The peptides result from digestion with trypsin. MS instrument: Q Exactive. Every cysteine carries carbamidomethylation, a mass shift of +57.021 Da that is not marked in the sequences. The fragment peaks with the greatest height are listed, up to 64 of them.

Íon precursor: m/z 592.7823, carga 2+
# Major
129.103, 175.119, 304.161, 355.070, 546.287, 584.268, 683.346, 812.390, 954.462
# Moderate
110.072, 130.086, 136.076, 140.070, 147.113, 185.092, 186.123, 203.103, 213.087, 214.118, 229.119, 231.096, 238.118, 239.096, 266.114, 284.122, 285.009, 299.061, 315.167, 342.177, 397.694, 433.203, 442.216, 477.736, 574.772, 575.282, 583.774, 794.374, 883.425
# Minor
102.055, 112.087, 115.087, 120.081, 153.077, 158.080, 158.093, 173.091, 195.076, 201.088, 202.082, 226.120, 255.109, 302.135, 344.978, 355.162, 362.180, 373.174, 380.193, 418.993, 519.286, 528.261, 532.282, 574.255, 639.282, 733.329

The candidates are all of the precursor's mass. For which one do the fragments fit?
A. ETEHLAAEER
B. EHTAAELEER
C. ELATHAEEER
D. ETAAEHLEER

Best fit: D
Count the b and y ions that match: 8 for A, 6 for B, 4 for C and 15 for D.

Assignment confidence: 0.99
What each peak is: 102.055: a1, 110.072: Imm-H, 112.087: Imm-R-NH3, 158.093: y1-NH3, 173.091: int(TA), 175.119: y1, 201.088: int(AE), 203.103: a2, 213.087: b2-H2O, 231.096: b2, 284.122: b3-H2O, 302.135: b3, 304.161: y2, 342.177: y5^2, 355.162: b4-H2O, 362.180: int(EHL-H2O), 373.174: b4, 380.193: int(EHL), 397.694: y6-H2O^2, 433.203: y3, 442.216: y7^2, 477.736: y8^2, 528.261: y9^2, 546.287: y4, 583.774: parent-H2O^2, 584.268: parent-NH3^2, 683.346: y5, 794.374: y6-H2O, 812.390: y6, 883.425: y7, 954.462: y8